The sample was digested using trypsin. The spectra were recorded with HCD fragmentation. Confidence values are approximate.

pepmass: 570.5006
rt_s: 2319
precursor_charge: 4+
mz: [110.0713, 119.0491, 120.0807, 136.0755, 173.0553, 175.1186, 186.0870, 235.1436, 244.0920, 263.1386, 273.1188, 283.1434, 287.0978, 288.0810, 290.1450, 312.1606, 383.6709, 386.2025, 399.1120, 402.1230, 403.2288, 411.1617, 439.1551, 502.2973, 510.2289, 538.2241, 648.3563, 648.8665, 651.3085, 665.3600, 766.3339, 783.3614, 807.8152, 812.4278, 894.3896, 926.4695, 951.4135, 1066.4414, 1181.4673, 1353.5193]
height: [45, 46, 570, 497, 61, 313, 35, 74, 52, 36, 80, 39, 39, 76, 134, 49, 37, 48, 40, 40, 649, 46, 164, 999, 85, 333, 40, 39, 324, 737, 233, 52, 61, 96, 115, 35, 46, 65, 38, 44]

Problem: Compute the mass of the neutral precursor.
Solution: Applying (m/z − 1.00728) × 4 yields 2277.973 Da.

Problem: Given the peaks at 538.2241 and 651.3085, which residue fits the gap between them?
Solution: For a gap of 113.0844, the match is leucine or isoleucine (L/I), with residue mass 113.0841.

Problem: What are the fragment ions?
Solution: 175.1186 -> y1 +R, 290.1450 -> y2 +D, 403.2288 -> y3 +I, 502.2973 -> y4 +V, 665.3600 -> y5 +Y, 812.4278 -> y6 +F, 926.4695 -> y7 +N, 173.0553 -> b2 +DG, 439.1551 -> b4 +EH, 538.2241 -> b5 +V, 651.3085 -> b6 +I, 766.3339 -> b7 +D, 383.6709 -> b7++, 894.3896 -> b8 +Q, 951.4135 -> b9 +G, 1066.4414 -> b10 +D, 1181.4673 -> b11 +D, 1353.5193 -> b13 +GD, 807.8152 -> b15++ +NF, 273.1188 -> y2-NH3, 386.2025 -> y3-NH3, 411.1617 -> a4, 510.2289 -> a5, 186.0870 -> int. QG, 235.1436 -> int. YV-CO, 244.0920 -> int. DQ, 263.1386 -> int. YV, 287.0978 -> int. GDN, 288.0810 -> int. GDD, 402.1230 -> int. DGDN, 110.0713 -> imm(H), 120.0807 -> imm(F), 136.0755 -> imm(Y)

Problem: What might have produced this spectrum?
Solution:
* DGEHVIDQGDDGDNFYVIDR 0.99

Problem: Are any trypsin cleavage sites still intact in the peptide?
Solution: No missed cleavages.

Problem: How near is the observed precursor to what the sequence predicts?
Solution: Referenced to the computed m/z of 570.5016, the error is -1.8 ppm.